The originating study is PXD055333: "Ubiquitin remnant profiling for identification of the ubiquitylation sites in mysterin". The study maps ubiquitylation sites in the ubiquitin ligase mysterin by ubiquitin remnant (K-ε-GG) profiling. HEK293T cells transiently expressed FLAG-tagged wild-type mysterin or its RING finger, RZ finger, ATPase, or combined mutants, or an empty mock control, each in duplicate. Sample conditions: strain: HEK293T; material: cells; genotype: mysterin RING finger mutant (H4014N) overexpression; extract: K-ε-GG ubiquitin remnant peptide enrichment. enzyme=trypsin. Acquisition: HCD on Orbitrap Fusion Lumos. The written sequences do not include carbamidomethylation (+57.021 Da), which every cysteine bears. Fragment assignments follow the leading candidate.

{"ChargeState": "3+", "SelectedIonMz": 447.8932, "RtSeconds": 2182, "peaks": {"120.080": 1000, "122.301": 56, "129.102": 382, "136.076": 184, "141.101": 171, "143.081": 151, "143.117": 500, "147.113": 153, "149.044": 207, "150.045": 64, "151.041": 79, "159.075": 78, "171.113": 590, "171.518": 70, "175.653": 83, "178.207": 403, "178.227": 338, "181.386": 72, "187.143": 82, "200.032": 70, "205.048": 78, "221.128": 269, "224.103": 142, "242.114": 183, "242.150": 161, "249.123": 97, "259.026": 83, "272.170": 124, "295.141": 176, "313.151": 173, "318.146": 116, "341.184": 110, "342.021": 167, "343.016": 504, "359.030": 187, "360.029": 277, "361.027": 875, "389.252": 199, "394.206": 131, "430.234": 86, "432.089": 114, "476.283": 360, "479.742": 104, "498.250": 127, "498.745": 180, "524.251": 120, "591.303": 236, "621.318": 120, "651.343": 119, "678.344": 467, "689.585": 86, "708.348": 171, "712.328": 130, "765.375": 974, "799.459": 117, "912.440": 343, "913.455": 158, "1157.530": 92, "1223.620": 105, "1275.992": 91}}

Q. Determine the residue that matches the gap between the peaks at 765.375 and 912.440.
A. Gap of 147.065 observed, consistent with residue mass 147.068 for phenylalanine (F).

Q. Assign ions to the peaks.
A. y1+ (147.11), y2+ (389.25), y3+ (476.28), y4+ (591.30), y5+ (678.34), y6+ (765.38), y7+ (912.44), b2+ (171.11), b3+ (242.15), b5+ (430.23), y1-H2O+ (129.10), y8-H2O++ (498.25), a2+ (143.12), imm. F (120.08)

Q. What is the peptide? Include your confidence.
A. VAASTFSSDSK[GG]K
Confidence in the match: 0.99

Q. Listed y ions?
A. y1, y2, y3, y4, y5, y6 and y7.

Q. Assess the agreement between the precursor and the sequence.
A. The computed m/z is 447.8930; the error is therefore +0.4 ppm.

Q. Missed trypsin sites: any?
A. The peptide contains none.